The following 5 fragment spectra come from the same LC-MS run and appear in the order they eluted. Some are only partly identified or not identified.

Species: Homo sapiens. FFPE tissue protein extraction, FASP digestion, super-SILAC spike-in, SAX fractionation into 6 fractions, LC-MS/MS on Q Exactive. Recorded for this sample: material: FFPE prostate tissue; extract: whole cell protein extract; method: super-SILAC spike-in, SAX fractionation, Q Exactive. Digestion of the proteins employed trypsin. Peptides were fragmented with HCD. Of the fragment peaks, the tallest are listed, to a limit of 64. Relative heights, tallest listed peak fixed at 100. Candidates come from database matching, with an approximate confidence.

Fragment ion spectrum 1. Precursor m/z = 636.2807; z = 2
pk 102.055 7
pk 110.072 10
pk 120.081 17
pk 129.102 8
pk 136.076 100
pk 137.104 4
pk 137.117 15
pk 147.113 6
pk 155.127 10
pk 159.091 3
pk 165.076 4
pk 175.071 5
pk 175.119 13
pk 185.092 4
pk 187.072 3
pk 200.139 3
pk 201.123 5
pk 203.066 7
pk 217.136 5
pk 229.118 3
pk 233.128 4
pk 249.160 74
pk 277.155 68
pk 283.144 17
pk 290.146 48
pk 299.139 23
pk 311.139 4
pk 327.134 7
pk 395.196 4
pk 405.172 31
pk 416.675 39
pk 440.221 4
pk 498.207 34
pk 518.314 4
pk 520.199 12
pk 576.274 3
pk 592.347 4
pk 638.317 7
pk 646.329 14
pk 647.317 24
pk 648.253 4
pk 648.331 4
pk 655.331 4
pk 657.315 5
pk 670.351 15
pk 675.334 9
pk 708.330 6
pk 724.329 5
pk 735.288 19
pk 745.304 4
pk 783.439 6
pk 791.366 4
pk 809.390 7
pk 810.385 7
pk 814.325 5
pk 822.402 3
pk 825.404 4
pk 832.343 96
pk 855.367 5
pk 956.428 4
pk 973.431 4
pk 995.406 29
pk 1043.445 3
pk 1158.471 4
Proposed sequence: LYYPSQDN[Deamidated]DR
Probability correct: 0.99
Labelled peaks:
pk 102.055 7 n/a
pk 110.072 10 n/a
pk 120.081 17 n/a
pk 129.102 8 n/a
pk 136.076 100 imm(Y)
pk 137.104 4 n/a
pk 137.117 15 n/a
pk 147.113 6 n/a
pk 155.127 10 n/a
pk 159.091 3 n/a
pk 165.076 4 n/a
pk 175.071 5 n/a
pk 175.119 13 y1
pk 185.092 4 internal-PS
pk 187.072 3 n/a
pk 200.139 3 n/a
pk 201.123 5 n/a
pk 203.066 7 n/a
pk 217.136 5 n/a
pk 229.118 3 n/a
pk 233.128 4 n/a
pk 249.160 74 a2
pk 277.155 68 b2
pk 283.144 17 n/a
pk 290.146 48 y2
pk 299.139 23 internal-YY-CO
pk 311.139 4 n/a
pk 327.134 7 internal-YY
pk 395.196 4 n/a
pk 405.172 31 y3
pk 416.675 39 y7++
pk 440.221 4 b3
pk 498.207 34 y8++
pk 518.314 4 n/a
pk 520.199 12 y4
pk 576.274 3 n/a
pk 592.347 4 n/a
pk 638.317 7 n/a
pk 646.329 14 n/a
pk 647.317 24 n/a
pk 648.253 4 y5
pk 648.331 4 n/a
pk 655.331 4 n/a
pk 657.315 5 n/a
pk 670.351 15 n/a
pk 675.334 9 n/a
pk 708.330 6 n/a
pk 724.329 5 n/a
pk 735.288 19 y6
pk 745.304 4 n/a
pk 783.439 6 n/a
pk 791.366 4 n/a
pk 809.390 7 n/a
pk 810.385 7 n/a
pk 814.325 5 y7-H2O
pk 822.402 3 n/a
pk 825.404 4 n/a
pk 832.343 96 y7
pk 855.367 5 n/a
pk 956.428 4 n/a
pk 973.431 4 n/a
pk 995.406 29 y8
pk 1043.445 3 n/a
pk 1158.471 4 y9

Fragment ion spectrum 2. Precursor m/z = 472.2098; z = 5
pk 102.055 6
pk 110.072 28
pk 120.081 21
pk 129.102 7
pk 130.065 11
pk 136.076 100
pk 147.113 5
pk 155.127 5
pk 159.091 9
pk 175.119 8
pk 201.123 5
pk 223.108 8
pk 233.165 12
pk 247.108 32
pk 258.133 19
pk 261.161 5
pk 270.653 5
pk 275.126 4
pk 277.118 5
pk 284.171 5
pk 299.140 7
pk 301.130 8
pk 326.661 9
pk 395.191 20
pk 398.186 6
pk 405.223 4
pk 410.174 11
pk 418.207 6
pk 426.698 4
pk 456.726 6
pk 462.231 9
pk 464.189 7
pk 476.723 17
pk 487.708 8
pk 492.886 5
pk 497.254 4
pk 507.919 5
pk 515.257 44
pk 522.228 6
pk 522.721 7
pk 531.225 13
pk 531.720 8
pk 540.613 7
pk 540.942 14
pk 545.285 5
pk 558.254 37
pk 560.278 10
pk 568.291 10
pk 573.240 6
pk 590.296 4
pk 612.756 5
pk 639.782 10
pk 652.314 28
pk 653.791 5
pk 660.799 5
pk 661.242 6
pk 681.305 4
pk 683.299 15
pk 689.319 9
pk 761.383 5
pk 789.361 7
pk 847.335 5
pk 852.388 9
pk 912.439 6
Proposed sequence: QYN[Deamidated]RDWQSYYYHHPQDR
Probability correct: 0.65
Lower-ranked matches: Q[Deamidated]YNRDWQSYYYHHPQDR - 0.30
Too few site-determining ions to place the modification firmly.
Labelled peaks for the leading candidate:
pk 102.055 6 n/a
pk 110.072 28 imm(H)
pk 120.081 21 n/a
pk 129.102 7 n/a
pk 130.065 11 n/a
pk 136.076 100 imm(Y)
pk 147.113 5 n/a
pk 155.127 5 n/a
pk 159.091 9 imm(W)
pk 175.119 8 y1
pk 201.123 5 n/a
pk 223.108 8 n/a
pk 233.165 12 n/a
pk 247.108 32 n/a
pk 258.133 19 y4++
pk 261.161 5 n/a
pk 270.653 5 n/a
pk 275.126 4 internal-HH
pk 277.118 5 n/a
pk 284.171 5 n/a
pk 299.140 7 n/a
pk 301.130 8 internal-YH
pk 326.661 9 y5++
pk 395.191 20 y6++
pk 398.186 6 n/a
pk 405.223 4 n/a
pk 410.174 11 n/a
pk 418.207 6 y3
pk 426.698 4 n/a
pk 456.726 6 n/a
pk 462.231 9 n/a
pk 464.189 7 internal-YYH
pk 476.723 17 y7++
pk 487.708 8 b7-H2O++
pk 492.886 5 n/a
pk 497.254 4 n/a
pk 507.919 5 n/a
pk 515.257 44 y4
pk 522.228 6 n/a
pk 522.721 7 n/a
pk 531.225 13 b8-H2O++
pk 531.720 8 b8-NH3++
pk 540.613 7 n/a
pk 540.942 14 n/a
pk 545.285 5 n/a
pk 558.254 37 y8++
pk 560.278 10 n/a
pk 568.291 10 n/a
pk 573.240 6 internal-N[Deamidated]RDW
pk 590.296 4 n/a
pk 612.756 5 b9-H2O++
pk 639.782 10 y9++
pk 652.314 28 y5
pk 653.791 5 n/a
pk 660.799 5 n/a
pk 661.242 6 n/a
pk 681.305 4 n/a
pk 683.299 15 y10++
pk 689.319 9 n/a
pk 761.383 5 n/a
pk 789.361 7 n/a
pk 847.335 5 b6-NH3
pk 852.388 9 n/a
pk 912.439 6 n/a
Likely co-fragmented peptide: LM[Oxidation]HVAYEEFEK [z=3] - 147.113: y1; 398.186: b3; 497.254: b4; 568.291: b5; 681.305: y5

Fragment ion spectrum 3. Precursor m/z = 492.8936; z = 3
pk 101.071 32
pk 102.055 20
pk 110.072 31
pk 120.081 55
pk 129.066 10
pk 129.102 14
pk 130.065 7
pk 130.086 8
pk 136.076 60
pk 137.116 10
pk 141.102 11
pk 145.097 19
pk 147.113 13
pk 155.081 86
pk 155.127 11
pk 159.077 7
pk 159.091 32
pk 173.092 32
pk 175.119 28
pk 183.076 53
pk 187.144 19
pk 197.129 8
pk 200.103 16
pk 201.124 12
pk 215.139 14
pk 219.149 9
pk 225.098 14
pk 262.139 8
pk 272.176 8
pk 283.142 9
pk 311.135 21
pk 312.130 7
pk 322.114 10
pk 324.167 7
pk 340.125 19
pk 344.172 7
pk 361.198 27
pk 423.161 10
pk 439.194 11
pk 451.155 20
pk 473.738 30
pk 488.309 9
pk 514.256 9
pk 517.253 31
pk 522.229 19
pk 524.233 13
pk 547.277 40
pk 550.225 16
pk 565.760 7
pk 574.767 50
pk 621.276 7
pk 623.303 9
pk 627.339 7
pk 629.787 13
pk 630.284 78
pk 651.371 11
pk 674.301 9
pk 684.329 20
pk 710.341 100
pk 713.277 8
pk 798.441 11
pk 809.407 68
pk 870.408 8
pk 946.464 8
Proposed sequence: EAQN[Deamidated]SHVYWWR
Probability correct: 0.99
Labelled peaks:
pk 101.071 32 imm(Q)
pk 102.055 20 a1
pk 110.072 31 imm(H)
pk 120.081 55 n/a
pk 129.066 10 n/a
pk 129.102 14 n/a
pk 130.065 7 n/a
pk 130.086 8 n/a
pk 136.076 60 imm(Y)
pk 137.116 10 n/a
pk 141.102 11 n/a
pk 145.097 19 n/a
pk 147.113 13 n/a
pk 155.081 86 n/a
pk 155.127 11 n/a
pk 159.077 7 n/a
pk 159.091 32 imm(W)
pk 173.092 32 a2
pk 175.119 28 y1
pk 183.076 53 b2-H2O
pk 187.144 19 n/a
pk 197.129 8 n/a
pk 200.103 16 internal-AQ
pk 201.124 12 n/a
pk 215.139 14 n/a
pk 219.149 9 n/a
pk 225.098 14 internal-SH
pk 262.139 8 n/a
pk 272.176 8 n/a
pk 283.142 9 n/a
pk 311.135 21 b3-H2O
pk 312.130 7 n/a
pk 322.114 10 internal-N[Deamidated]SH-H2O
pk 324.167 7 internal-SHV
pk 340.125 19 internal-N[Deamidated]SH
pk 344.172 7 y2-NH3
pk 361.198 27 y2
pk 423.161 10 n/a
pk 439.194 11 internal-N[Deamidated]SHV
pk 451.155 20 n/a
pk 473.738 30 y6++
pk 488.309 9 n/a
pk 514.256 9 n/a
pk 517.253 31 y7++
pk 522.229 19 n/a
pk 524.233 13 n/a
pk 547.277 40 y3
pk 550.225 16 b9-NH3++
pk 565.760 7 y8-H2O++
pk 574.767 50 y8++
pk 621.276 7 n/a
pk 623.303 9 n/a
pk 627.339 7 n/a
pk 629.787 13 y9-H2O++
pk 630.284 78 y9-NH3++
pk 651.371 11 n/a
pk 674.301 9 n/a
pk 684.329 20 n/a
pk 710.341 100 y4
pk 713.277 8 n/a
pk 798.441 11 n/a
pk 809.407 68 y5
pk 870.408 8 n/a
pk 946.464 8 y6

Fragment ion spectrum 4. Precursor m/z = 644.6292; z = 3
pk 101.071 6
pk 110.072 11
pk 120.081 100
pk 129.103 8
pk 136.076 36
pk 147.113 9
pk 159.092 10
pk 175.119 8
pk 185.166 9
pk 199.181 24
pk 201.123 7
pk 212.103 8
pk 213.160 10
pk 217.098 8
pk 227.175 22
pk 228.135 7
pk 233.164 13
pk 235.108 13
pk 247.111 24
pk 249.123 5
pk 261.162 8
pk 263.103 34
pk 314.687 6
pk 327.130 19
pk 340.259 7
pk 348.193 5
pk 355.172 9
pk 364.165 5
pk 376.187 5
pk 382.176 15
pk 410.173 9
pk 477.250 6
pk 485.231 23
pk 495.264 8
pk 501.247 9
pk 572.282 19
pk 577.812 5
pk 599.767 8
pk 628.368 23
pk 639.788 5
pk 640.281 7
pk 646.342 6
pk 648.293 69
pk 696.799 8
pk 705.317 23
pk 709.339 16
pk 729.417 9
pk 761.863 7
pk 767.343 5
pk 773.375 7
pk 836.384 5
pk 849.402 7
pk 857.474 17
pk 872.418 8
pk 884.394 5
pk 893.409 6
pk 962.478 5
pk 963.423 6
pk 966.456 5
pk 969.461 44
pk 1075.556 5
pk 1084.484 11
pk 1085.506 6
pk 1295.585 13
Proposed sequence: FN[Deamidated]FLNPNDPYHAYYR
Probability correct: 0.99
Labelled peaks:
pk 101.071 6 n/a
pk 110.072 11 imm(H)
pk 120.081 100 imm(F)
pk 129.103 8 n/a
pk 136.076 36 imm(Y)
pk 147.113 9 n/a
pk 159.092 10 n/a
pk 175.119 8 y1
pk 185.166 9 n/a
pk 199.181 24 n/a
pk 201.123 7 n/a
pk 212.103 8 internal-NP
pk 213.160 10 n/a
pk 217.098 8 n/a
pk 227.175 22 n/a
pk 228.135 7 internal-LN
pk 233.164 13 internal-FL-CO
pk 235.108 13 a2
pk 247.111 24 n/a
pk 249.123 5 n/a
pk 261.162 8 internal-FL
pk 263.103 34 b2
pk 314.687 6 n/a
pk 327.130 19 internal-PND
pk 340.259 7 n/a
pk 348.193 5 n/a
pk 355.172 9 y5++
pk 364.165 5 n/a
pk 376.187 5 internal-N[Deamidated]FL
pk 382.176 15 a3
pk 410.173 9 b3
pk 477.250 6 n/a
pk 485.231 23 y7++
pk 495.264 8 n/a
pk 501.247 9 y3
pk 572.282 19 y4
pk 577.812 5 n/a
pk 599.767 8 y9++
pk 628.368 23 n/a
pk 639.788 5 y10-NH3++
pk 640.281 7 n/a
pk 646.342 6 n/a
pk 648.293 69 y10++
pk 696.799 8 y11-NH3++
pk 705.317 23 y11++
pk 709.339 16 y5
pk 729.417 9 n/a
pk 761.863 7 y12++
pk 767.343 5 n/a
pk 773.375 7 n/a
pk 836.384 5 n/a
pk 849.402 7 n/a
pk 857.474 17 n/a
pk 872.418 8 n/a
pk 884.394 5 y14-NH3++
pk 893.409 6 n/a
pk 962.478 5 n/a
pk 963.423 6 b8
pk 966.456 5 n/a
pk 969.461 44 y7
pk 1075.556 5 n/a
pk 1084.484 11 y8
pk 1085.506 6 n/a
pk 1295.585 13 y10

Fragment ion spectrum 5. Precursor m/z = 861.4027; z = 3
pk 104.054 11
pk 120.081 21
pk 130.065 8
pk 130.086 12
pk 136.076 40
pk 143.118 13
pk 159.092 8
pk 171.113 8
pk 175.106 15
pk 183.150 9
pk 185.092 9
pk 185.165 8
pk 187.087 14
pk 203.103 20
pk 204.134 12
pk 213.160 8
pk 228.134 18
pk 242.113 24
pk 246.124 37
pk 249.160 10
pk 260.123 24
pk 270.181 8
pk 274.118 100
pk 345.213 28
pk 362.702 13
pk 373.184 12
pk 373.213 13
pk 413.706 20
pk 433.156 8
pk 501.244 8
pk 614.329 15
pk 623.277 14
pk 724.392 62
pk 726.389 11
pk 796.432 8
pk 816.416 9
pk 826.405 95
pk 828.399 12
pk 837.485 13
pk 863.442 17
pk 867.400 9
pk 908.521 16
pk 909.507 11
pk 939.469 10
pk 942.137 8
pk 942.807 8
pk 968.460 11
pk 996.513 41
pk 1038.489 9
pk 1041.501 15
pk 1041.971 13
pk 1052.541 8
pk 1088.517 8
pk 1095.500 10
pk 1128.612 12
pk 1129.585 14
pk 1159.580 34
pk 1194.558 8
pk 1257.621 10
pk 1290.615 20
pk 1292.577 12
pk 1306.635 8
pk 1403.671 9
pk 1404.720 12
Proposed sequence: SWVQFNSN[Deamidated]SQLMYGLPDSSHVGK
Probability correct: 0.55
Lower-ranked matches: SWVQFNSNSQ[Deamidated]LMYGLPDSSHVGK - 0.25; SWVQFN[Deamidated]SNSQLMYGLPDSSHVGK - 0.15
Too few site-determining ions to place the modification firmly.
Labelled peaks for the leading candidate:
pk 104.054 11 imm(M)
pk 120.081 21 imm(F)
pk 130.065 8 n/a
pk 130.086 12 y1-NH3
pk 136.076 40 imm(Y)
pk 143.118 13 internal-GL-CO
pk 159.092 8 imm(W)
pk 171.113 8 internal-GL
pk 175.106 15 n/a
pk 183.150 9 n/a
pk 185.092 9 n/a
pk 185.165 8 n/a
pk 187.087 14 n/a
pk 203.103 20 n/a
pk 204.134 12 y2
pk 213.160 8 n/a
pk 228.134 18 internal-VQ
pk 242.113 24 n/a
pk 246.124 37 a2
pk 249.160 10 n/a
pk 260.123 24 n/a
pk 270.181 8 n/a
pk 274.118 100 b2
pk 345.213 28 n/a
pk 362.702 13 n/a
pk 373.184 12 b3
pk 373.213 13 n/a
pk 413.706 20 y8++
pk 433.156 8 n/a
pk 501.244 8 b4
pk 614.329 15 y6
pk 623.277 14 internal-PDSSHV
pk 724.392 62 n/a
pk 726.389 11 n/a
pk 796.432 8 n/a
pk 816.416 9 n/a
pk 826.405 95 y8
pk 828.399 12 n/a
pk 837.485 13 n/a
pk 863.442 17 n/a
pk 867.400 9 y16++
pk 908.521 16 n/a
pk 909.507 11 n/a
pk 939.469 10 n/a
pk 942.137 8 n/a
pk 942.807 8 n/a
pk 968.460 11 n/a
pk 996.513 41 y10
pk 1038.489 9 n/a
pk 1041.501 15 y19++
pk 1041.971 13 n/a
pk 1052.541 8 n/a
pk 1088.517 8 n/a
pk 1095.500 10 n/a
pk 1128.612 12 n/a
pk 1129.585 14 n/a
pk 1159.580 34 y11
pk 1194.558 8 n/a
pk 1257.621 10 n/a
pk 1290.615 20 y12
pk 1292.577 12 b11
pk 1306.635 8 n/a
pk 1403.671 9 y13
pk 1404.720 12 n/a